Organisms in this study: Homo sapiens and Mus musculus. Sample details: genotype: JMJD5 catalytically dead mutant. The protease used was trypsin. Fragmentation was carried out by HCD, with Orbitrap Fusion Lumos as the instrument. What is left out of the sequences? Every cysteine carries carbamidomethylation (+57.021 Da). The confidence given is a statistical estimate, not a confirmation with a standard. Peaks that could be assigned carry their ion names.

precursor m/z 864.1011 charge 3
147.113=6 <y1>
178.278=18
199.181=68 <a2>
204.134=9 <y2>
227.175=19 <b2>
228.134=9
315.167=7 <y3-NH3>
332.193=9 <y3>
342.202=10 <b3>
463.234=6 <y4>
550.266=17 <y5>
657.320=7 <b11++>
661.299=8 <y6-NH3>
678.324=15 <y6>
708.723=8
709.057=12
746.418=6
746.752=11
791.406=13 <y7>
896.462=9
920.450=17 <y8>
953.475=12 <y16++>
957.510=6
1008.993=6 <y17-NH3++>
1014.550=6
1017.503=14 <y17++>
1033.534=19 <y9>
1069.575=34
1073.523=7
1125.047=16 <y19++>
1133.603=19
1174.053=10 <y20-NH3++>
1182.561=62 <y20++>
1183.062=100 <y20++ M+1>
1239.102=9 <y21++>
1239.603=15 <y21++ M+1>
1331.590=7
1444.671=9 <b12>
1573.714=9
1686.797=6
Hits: {"IIDSQQDEIDRMILEIQSMQGK": 0.99}
Formula: C108H184N30O39S2
Calculated monoisotopic mass: 2589.2778 Da
Share of listed intensity explained: 74%
From protein: Centrosomal protein of 85 kDa-like (CEP85L, Q5SZL2)
Location: 622-643
Precursor neutral mass: 2589.281 Da